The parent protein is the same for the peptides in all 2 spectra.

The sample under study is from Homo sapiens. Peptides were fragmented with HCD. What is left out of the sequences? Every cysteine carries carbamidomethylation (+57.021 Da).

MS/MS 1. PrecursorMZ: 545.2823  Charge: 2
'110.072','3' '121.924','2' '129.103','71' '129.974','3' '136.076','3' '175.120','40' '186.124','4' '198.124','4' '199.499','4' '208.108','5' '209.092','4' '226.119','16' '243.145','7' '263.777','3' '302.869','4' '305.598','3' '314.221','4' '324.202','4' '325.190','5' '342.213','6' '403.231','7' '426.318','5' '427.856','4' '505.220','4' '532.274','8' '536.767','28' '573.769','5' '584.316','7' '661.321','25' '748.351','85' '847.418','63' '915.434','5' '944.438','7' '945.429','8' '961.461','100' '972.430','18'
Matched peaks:
175.120,y1
403.231,y3
532.274,y4
661.321,y5
748.351,y6
847.418,y7
961.461,y8
243.145,b2
342.213,b3
915.434,b8
944.438,y8-17
226.119,b2-17
324.202,b3-18
325.190,b3-17
314.221,a3
536.767,precursor-17^2
Likeliest peptide: KNVSEELDR
Confidence in the match: confident, 99%
Other candidates: none

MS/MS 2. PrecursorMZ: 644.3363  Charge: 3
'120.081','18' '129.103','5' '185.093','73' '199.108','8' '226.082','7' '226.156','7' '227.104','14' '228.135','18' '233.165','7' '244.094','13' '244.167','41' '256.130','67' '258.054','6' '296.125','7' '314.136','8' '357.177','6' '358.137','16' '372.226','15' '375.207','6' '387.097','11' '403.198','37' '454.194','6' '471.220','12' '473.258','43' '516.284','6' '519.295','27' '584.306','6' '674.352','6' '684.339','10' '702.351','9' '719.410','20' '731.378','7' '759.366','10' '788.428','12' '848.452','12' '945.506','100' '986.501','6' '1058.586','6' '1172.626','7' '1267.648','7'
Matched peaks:
244.167,y2
372.226,y4
519.295,y5
719.410,y7
848.452,y8
945.506,y9
473.258,y9^2
1058.586,y10
1172.626,y11
185.093,b2
256.130,b3
403.198,b4
516.284,b5
759.366,b7
986.501,b9
129.103,y1-18
226.156,y2-18
228.135,a3
375.207,a4
731.378,a7
199.108,internal PE-28
226.082,internal NE-18
227.104,internal PE
244.094,internal NE
296.125,internal PES-18
314.136,internal PES
357.177,internal LNE
358.137,internal NEN
471.220,internal LNEN
120.081,immonium F
Likeliest peptide: [Acetyl]-AAAFLNENLPESIFGAPK
Confidence in the match: confident, 99%
Other candidates: none

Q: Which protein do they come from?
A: Splicing factor 3B subunit 3 (SF3B3, Q15393).

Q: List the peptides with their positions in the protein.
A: AAAFLNENLPESIFGAPK (839-856), KNVSEELDR (1191-1199).

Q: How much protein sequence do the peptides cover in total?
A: 2% of the protein: 27 of 1217 residues.